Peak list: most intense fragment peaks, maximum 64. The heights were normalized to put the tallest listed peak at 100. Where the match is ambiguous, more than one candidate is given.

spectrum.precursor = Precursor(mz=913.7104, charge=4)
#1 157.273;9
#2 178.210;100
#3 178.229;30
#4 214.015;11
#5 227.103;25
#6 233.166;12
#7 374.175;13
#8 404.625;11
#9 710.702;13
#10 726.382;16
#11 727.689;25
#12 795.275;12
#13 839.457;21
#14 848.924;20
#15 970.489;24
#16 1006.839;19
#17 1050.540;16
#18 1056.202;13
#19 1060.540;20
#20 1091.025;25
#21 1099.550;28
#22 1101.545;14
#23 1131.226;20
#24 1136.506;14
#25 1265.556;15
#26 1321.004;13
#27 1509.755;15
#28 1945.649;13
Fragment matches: {"726.382": "y6", "839.457": "y7", "970.489": "y8", "1099.550": "y9", "1509.755": "y25^2", "1006.839": "y25^3", "1131.226": "y28^3", "1091.025": "b18-NH3^2", "233.166": "a2", "374.175": "IEM internal"}
Assignment: FLPEFPSC[Carbamidomethyl]SLLK[GG]ELHVGENQIEMLEAEHLK, probability 60%
Neutral mass: 3650.812 Da

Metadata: Organism: Homo sapiens. The study maps ubiquitylation sites in the ubiquitin ligase mysterin by ubiquitin remnant (K-ε-GG) profiling. HEK293T cells transiently expressed FLAG-tagged wild-type mysterin or its RING finger, RZ finger, ATPase, or combined mutants, or an empty mock control, each in duplicate. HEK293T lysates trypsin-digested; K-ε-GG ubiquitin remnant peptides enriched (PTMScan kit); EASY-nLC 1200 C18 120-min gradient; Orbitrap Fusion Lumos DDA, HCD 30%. The proteins underwent trypsin digestion. Instrument and fragmentation method: Orbitrap Fusion Lumos, HCD.